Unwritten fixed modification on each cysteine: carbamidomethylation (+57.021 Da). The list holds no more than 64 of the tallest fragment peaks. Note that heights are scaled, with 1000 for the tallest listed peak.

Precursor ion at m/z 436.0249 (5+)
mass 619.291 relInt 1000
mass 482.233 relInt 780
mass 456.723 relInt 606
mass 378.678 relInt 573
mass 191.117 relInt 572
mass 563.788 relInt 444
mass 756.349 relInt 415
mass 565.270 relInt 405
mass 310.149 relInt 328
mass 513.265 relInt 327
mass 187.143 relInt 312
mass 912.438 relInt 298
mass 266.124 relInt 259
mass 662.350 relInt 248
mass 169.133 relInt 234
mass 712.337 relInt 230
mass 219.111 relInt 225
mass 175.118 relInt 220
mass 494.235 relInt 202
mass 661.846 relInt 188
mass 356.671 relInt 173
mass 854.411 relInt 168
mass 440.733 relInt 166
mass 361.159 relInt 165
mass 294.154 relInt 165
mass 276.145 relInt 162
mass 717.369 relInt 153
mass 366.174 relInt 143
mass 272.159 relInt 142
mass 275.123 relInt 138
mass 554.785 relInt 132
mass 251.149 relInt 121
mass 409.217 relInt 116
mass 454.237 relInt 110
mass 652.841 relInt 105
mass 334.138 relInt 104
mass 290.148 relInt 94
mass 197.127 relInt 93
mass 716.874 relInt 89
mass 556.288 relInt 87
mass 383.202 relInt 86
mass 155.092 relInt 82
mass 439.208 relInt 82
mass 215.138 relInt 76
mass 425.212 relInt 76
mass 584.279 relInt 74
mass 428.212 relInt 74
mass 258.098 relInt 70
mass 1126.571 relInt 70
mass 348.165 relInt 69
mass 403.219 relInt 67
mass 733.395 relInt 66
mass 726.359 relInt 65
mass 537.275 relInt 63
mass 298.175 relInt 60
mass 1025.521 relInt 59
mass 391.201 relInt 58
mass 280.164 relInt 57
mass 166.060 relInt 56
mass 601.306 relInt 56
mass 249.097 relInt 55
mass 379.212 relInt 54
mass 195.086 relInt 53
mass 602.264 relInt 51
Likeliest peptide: AAFADLHQPVTLGVHHGSYR
Assignment confidence: almost certain
Competing matches: none found
Mods: none
Elemental formula: C98H146N30O27
Precursor error: -4.2 ppm
Explained intensity: 79%
Backbone bonds with an ion: 13 of 19
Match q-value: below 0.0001
Protein: DUF3501 domain-containing protein (NITMOv2_4339, A0A0K2GIE2)
Location: 156-175
Organism: Nitrospira moscoviensis
Residues whose order the peaks leave open: A1-F3, A4-H7, S18-Y19
Fragment ions:
175.12 y(1)
425.21 y(3)
482.23 y(4)
619.29 y(5)
310.15 y(5)^2
756.35 y(6)
378.68 y(6)^2
428.21 y(7)^2
912.44 y(8)
456.72 y(8)^2
1025.52 y(9)
513.27 y(9)^2
1126.57 y(10)
563.79 y(10)^2
409.22 y(11)^3
661.85 y(12)^2
290.15 b(3)
726.36 b(7)
854.41 b(8)
602.26 y(5)-17
554.79 y(10)-18^2
716.87 y(13)-18^2
717.37 y(13)-17^2
169.13 int(PV-28)
187.14 int(TL-28)
191.12 int(AF-28)
195.09 int(HG)
197.13 int(PV)
215.14 int(TL)
219.11 int(AF)
251.15 int(LH)
266.12 int(HQ)
272.16 int(TLG)
275.12 int(HH)
280.16 int(PVT-18)
294.15 int(GVH)
298.18 int(PVT)
334.14 int(FAD)
366.17 int(DLH)
494.24 int(DLHQ)
662.35 y(12)^2 M+1

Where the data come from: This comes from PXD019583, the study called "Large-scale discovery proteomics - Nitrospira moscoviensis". Species: Nitrospira moscoviensis. Sample conditions: run type: fraction series; strain: M-1; genome: NZ_CP011801.1; material: cells; medium: NOB mineral salts medium with nitrite; setting: membrane bioreactor, steady state; extract: soluble protein fraction, high pH reversed-phase fractionated; fraction: high pH fraction 6. Digestion enzyme: trypsin. The experiment used Q Exactive as its mass spectrometer.